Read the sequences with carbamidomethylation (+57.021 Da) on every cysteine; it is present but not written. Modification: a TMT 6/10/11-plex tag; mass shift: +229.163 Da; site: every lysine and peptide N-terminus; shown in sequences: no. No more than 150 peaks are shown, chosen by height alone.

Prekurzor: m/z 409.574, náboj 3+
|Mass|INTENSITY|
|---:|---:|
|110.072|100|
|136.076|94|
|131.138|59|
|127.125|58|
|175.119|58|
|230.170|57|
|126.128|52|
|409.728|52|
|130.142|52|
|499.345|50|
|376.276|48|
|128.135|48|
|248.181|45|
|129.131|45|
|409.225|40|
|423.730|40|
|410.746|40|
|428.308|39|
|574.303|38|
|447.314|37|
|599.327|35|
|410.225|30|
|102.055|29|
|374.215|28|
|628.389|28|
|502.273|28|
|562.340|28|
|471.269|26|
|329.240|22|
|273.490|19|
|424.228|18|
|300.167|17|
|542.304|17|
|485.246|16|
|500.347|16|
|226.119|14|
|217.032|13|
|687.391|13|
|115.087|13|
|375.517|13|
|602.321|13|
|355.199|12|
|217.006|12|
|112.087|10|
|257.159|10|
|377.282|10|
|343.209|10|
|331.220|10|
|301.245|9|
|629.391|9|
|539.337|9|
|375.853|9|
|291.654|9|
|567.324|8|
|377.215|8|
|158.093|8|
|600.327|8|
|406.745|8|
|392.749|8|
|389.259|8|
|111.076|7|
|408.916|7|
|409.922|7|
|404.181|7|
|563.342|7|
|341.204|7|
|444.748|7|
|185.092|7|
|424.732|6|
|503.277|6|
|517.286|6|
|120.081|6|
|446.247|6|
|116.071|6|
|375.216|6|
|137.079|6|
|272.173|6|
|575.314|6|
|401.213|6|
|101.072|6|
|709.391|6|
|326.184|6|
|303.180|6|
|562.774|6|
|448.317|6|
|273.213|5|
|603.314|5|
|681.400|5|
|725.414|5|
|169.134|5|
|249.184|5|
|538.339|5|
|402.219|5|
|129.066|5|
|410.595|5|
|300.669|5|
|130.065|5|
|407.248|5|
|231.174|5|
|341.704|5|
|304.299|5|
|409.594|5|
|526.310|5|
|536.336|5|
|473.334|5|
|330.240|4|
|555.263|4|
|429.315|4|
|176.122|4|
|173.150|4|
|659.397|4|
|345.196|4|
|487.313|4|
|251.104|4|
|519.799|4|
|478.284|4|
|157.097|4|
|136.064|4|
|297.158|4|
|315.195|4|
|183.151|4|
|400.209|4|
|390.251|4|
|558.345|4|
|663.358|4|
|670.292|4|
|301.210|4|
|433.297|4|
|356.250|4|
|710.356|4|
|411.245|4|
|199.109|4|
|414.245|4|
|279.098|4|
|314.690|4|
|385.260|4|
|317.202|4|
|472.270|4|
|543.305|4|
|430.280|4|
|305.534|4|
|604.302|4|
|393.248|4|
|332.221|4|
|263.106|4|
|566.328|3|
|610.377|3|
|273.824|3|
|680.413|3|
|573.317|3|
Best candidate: VVAEPQAQR 0.99
Molecular formula: C50[13C]4H92N15[15N]O16; Monoisotopic mass: 1225.6982 Da; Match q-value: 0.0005; Source protein: La ribonucleoprotein 4B (Larp4b, A0A0G2K4I2); Protein positions: 9-17; Species: Rattus norvegicus; Neutral mass: 1225.700 Da; Residues whose order the peaks leave open: none
Ion assignments: 175.119 y1 +R, 303.180 y2 +Q, 374.215 y3 +A, 502.273 y4 +Q, 599.327 y5 +P, 300.167 y5^2, 400.209 y7^2 +AE, 329.240 b1 +V, 428.308 b2 +V, 499.345 b3 +A, 628.389 b4 +E, 158.093 y1-NH3, 485.246 y4-NH3, 291.654 y5-NH3^2, 710.356 y6-H2O, 610.377 b4-H2O, 301.245 a1, 297.158 int. PQA, 101.072 immonium Q, 102.055 immonium E, 112.087 immonium R-NH3, 230.170 tag ion, 126.128 reporter, 127.125 reporter, 128.135 reporter, 129.131 reporter, 130.142 reporter, 131.138 reporter, 176.122 y1 isotope, 231.174 tag ion isotope, 300.669 y5^2 isotope, 330.240 b1 isotope, 375.216 y3 isotope, 429.315 b2 isotope, 500.347 b3 isotope, 503.277 y4 isotope, 600.327 y5 isotope, 629.391 b4 isotope
Probably mixed in: SEAGLAGAPAR [z=3] - 343.209 y3, 414.245 y4, 446.247 b2, 471.269 y5, 517.286 b3, 542.304 y6, 574.303 b4, 687.391 b5

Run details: The material is from Rattus norvegicus. Sample details: material: adenohypophysis; multiplexed conditions: negative control and GnRH (gonadorelin) treated. The digesting enzyme was trypsin. Which instrument and fragmentation? Q Exactive HF and HCD.